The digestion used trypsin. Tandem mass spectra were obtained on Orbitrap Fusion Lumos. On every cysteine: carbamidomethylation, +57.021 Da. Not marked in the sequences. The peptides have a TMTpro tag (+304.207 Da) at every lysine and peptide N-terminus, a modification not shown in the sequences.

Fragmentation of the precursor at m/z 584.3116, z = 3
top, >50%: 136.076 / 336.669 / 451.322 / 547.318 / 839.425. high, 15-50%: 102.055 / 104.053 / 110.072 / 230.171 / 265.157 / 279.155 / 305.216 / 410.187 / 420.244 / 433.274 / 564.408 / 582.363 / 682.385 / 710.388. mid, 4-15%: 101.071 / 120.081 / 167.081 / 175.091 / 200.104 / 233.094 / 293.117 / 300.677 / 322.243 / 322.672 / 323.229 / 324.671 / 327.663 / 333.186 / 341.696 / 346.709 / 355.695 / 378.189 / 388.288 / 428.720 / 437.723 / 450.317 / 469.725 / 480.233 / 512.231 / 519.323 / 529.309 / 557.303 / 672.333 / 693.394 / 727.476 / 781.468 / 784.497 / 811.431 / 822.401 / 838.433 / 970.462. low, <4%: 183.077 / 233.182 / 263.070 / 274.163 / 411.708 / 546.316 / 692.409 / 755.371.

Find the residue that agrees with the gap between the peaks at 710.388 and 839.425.
The residue matching the gap of 129.037 is glutamate (E), residue mass 129.043.

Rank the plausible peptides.
QNYEMAQMK (confidence 99%)

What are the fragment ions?
101.071 [imm(Q)], 102.055 [imm(E)], 104.053 [imm(M)], 136.076 [imm(Y)], 200.104 [internal AQ], 293.117 [internal YE], 305.216 [tag ion], 433.274 [b1+], 451.322 [y1+], 519.323 [a2+], 529.309 [b2-H2O+], 547.318 [b2+], 582.363 [y2+], 682.385 [a3+], 692.409 [y3-H2O+], 693.394 [y3-NH3+], 710.388 [b3+], 811.431 [a4+], 822.401 [b4-NH3+], 839.425 [b4+], 970.462 [b5+]

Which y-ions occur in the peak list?
y1 and y2.